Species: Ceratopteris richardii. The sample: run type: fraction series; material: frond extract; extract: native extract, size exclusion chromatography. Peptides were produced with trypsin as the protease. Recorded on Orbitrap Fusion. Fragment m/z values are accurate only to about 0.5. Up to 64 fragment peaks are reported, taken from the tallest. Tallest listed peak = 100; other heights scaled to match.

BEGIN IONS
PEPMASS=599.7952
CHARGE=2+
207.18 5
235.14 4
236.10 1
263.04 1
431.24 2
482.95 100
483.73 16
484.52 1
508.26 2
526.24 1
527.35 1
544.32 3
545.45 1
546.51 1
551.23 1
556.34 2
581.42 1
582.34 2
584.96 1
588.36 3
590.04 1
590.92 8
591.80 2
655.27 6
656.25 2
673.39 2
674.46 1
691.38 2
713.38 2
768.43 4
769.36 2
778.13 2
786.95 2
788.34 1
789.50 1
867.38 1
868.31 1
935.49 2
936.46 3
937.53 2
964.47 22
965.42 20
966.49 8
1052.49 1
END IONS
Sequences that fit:
* SFPVLFDMDK, 99%
Modifications: none
Chemical formula: C56H83N11O16S
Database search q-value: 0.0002
Protein: Uncharacterized protein (KP509_21G072300, A0A8T2SBT5)
Protein's organism: Ceratopteris richardii
Neutral mass: 1197.576 Da
Assignments: a2 at 207.18, b2 at 235.14, y8++ at 482.95, b5 at 544.32, b5 isotope at 545.45, y9++ at 556.34, p-H2O++ at 590.92, y5 at 655.27, y5 isotope at 656.25, y6 at 768.43, y8 at 964.47